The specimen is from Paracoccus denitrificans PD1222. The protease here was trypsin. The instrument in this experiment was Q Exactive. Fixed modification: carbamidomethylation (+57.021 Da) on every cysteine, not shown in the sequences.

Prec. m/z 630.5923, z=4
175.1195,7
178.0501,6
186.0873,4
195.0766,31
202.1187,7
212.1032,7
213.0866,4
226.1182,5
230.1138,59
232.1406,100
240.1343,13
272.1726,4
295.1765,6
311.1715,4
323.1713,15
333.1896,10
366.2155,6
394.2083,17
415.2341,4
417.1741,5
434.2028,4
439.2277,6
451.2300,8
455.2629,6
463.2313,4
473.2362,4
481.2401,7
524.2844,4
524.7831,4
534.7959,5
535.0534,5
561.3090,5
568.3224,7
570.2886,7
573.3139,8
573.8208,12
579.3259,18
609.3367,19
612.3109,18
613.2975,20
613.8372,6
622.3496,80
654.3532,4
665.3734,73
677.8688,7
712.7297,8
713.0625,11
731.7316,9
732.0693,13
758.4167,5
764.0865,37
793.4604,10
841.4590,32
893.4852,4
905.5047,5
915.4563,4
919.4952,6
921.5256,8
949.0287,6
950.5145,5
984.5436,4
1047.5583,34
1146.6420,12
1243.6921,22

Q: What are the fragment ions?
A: 175.1195 y1, 272.1726 y2, 568.3224 y5, 665.3734 y6, 333.1896 y6^2, 793.4604 y7, 921.5256 y8, 1146.6420 y10, 573.8208 y10^2, 1243.6921 y11, 622.3496 y11^2, 415.2341 y11^3, 841.4590 y16^2, 561.3090 y16^3, 905.5047 y17^2, 949.0287 y18^2, 984.5436 y19^2, 712.7297 y21^3, 731.7316 y22^3, 764.0865 y23^3, 573.3139 y23^4, 230.1138 b2, 481.2401 b5, 613.8372 y11-NH3^2, 677.8688 y12-NH3^2, 212.1032 b2-H2O, 213.0866 b2-NH3, 463.2313 b5-H2O, 919.4952 b19-NH3^2, 202.1187 a2, 226.1182 internal QP, 240.1343 internal PAA, 311.1715 internal PAAA, 323.1713 internal QPP, 394.2083 internal AQPP, 439.2277 internal PAAAQ, 451.2300 internal QPPQ, 455.2629 internal PAASK, 579.3259 internal PPQQK, 713.0625 y21^3 iso1, 732.0693 y22^3 iso1

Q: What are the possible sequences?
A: TQPGPAASKPAAAQPPQQKPPAQPR
P(correct): 0.99